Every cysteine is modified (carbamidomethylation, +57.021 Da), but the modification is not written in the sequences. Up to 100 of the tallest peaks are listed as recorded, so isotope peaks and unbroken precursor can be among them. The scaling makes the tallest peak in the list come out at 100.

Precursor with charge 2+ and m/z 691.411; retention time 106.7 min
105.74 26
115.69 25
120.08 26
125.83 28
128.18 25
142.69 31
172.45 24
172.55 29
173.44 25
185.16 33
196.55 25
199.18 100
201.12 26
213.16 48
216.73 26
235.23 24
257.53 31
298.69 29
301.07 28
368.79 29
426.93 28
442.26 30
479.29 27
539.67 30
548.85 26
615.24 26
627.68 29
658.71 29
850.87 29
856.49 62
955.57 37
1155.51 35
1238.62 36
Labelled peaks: y8 856.49; y9 955.57; b2 213.16; a2 185.16
Ranked matches:
  VLVDVGNVIAINR, 90%
Mods: none
Monoisotopic mass: 1380.8089 Da
Intensity explained: 17%
Source protein: PARP catalytic domain-containing protein (A0A671XHZ7)
Position in protein: 87-99
Organism: Sparus aurata
Residues the ladder does not order: V1-L2, V3-D4, G6-R13

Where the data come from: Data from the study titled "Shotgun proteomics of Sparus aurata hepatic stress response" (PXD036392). The analysed material came from Sparus aurata. Experimental condition: material: liver; trial: hypoxia; time: 48 h. Protease for the digest: trypsin. Instrument: Q Exactive.